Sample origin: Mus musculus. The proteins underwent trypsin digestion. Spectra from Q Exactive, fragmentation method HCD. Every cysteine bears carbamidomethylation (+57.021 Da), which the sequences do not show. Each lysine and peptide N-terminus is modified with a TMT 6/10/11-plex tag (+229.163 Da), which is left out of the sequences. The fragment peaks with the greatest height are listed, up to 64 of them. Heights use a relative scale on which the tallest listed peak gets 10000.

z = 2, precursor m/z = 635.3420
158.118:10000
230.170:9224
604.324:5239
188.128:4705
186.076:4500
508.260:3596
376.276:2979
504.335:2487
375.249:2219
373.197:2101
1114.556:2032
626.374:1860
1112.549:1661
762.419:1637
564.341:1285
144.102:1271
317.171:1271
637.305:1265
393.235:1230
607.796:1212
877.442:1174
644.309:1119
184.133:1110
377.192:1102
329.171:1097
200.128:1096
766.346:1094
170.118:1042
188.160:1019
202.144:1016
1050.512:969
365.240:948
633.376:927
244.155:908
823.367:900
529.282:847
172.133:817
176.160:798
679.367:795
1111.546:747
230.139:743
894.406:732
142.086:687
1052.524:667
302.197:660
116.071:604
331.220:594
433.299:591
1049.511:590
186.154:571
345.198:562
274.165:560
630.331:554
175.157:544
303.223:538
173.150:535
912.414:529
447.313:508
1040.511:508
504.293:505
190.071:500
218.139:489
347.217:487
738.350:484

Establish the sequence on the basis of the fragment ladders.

In neutral form, the 2+ precursor at m/z 635.3420 has a mass of 1268.669 Da.

y fragments, read from the C-terminus, starting with one water and one proton (19.018):
y1 376.276: +357.258 = K(+229.16)
y2 447.313: +71.037 = A
y3 504.335: +57.022 = G
y4 633.376: +129.041 = E
y5 762.419: +129.043 = E
y6 877.442: +115.023 = D
What remains between the final y ion and the whole peptide (MH+)? 392.23 = Y with the terminal +229.16

b series from the N-terminal end, starting value H+ (1.007):
b1 393.235: +392.228 = Y with the terminal +229.16
b2 508.260: +115.025 = D
b3 637.305: +129.045 = E
b4 766.346: +129.041 = E
b5 823.367: +57.021 = G
b6 894.406: +71.039 = A
Delta (MH+ - H2O - last b): 357.26 = K(+229.16)

The match is the peptide YDEEGAK. Its calculated mass is 1268.665 Da.

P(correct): 99%
Peak labels: y1 376.276; y2 447.313; y3 504.335; y4 633.376; y5 762.419; y6 877.442; b1 393.235; b2 508.260; b3 637.305; b4 766.346; b5 823.367; b6 894.406; y5-NH3++ 373.197; a1 365.240; a4 738.350; whole tag 230.170